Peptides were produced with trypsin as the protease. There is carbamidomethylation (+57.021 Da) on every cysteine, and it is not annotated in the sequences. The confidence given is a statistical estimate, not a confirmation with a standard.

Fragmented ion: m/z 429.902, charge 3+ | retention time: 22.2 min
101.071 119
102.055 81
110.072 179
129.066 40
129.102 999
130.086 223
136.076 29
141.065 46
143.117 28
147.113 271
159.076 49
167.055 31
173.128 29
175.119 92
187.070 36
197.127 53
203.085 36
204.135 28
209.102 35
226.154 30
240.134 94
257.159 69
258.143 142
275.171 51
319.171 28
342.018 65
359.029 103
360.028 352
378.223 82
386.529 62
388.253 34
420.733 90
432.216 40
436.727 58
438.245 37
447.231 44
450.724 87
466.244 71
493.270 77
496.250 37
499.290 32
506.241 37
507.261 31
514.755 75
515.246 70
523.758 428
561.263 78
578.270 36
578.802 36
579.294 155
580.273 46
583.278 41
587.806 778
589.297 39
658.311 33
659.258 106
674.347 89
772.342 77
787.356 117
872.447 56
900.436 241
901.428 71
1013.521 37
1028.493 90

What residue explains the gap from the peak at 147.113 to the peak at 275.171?
The residue matching the gap of 128.058 is glutamine (Q), residue mass 128.059.

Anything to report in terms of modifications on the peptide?
Modifications to report: none.

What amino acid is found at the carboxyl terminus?
That is lysine (K).

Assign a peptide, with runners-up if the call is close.
IKDREEEIQK (prob. 99%)

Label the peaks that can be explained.
immonium Q at 101.071; immonium E at 102.055; y1-H2O at 129.102; y1-NH3 at 130.086; y1 at 147.113; b4++ at 257.159; y2-NH3 at 258.143; y2 at 275.171; y3 at 388.253; b7++ at 450.724; y7++ at 466.244; y4-H2O at 499.290; b8++ at 507.261; y8-H2O++ at 514.755; y8-NH3++ at 515.246; y8++ at 523.758; y9-H2O++ at 578.802; y9-NH3++ at 579.294; y9++ at 587.806; a7 at 872.447; b7 at 900.436; b8 at 1013.521; y8-H2O at 1028.493

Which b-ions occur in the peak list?
b4, b7 and b8.

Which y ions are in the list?
y1, y2, y3, y7, y8 and y9.